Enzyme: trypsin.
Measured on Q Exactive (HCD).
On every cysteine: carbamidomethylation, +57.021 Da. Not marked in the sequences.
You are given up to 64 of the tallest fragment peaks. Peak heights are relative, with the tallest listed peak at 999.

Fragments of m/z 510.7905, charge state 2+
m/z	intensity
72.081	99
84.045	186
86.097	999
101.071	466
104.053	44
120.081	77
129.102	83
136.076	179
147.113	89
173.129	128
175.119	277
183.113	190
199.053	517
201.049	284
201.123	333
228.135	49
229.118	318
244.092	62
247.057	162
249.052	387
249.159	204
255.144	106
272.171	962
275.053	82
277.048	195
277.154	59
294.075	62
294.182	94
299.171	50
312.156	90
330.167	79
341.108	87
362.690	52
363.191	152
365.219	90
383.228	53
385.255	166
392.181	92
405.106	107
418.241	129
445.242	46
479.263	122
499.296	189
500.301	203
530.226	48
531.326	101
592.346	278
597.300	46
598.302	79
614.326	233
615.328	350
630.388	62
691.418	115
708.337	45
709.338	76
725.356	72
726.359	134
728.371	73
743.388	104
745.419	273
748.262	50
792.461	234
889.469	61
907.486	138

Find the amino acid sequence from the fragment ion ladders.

Precursor record: m/z 510.7905 | charge 2+ | neutral mass 1019.566 Da.

y ions read from the C-terminal end; the starting point is water plus a proton (19.018):
y1 147.113: +128.095 = K
y2 294.182: +147.069 = F
y3 365.219: +71.037 = A
y4 479.263: +114.044 = N
y5 592.346: +113.083 = L/I
y6 691.418: +99.072 = V
y7 792.461: +101.043 = T
y8 907.486: +115.025 = D
Between the last y ion and the whole peptide (MH+): 113.09 = L/I

Reading the b ions from the N-terminus, with a proton (1.007) as the start:
b2 229.118: +228.111 = perhaps D + L/I, or E + V, or M + P (order unknown)
b3 330.167: +101.049 = T

Peptide matched to the spectrum: LDTVINAFK, computed mass 1019.565 Da. The mass differences alone cannot distinguish L from I.

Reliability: confident, 99%
Interpreted peaks:
86.097 → imm L/I
201.123 → a2
229.118 → b2
592.346 → y5
792.461 → y7
907.486 → y8
479.263 → y4
691.418 → y6
72.081 → imm V
294.182 → y2
312.156 → b3-H2O
365.219 → y3
147.113 → y1
129.102 → y1-H2O
330.167 → b3
120.081 → imm F
277.154 → y2-NH3
299.171 → internal INA
445.242 → y8-H2O²⁺
Likely co-fragmented peptide: LYDVLGVSR (2+), giving y1 175.119, b3 392.181, y4 418.241, y5 531.326, y7 745.419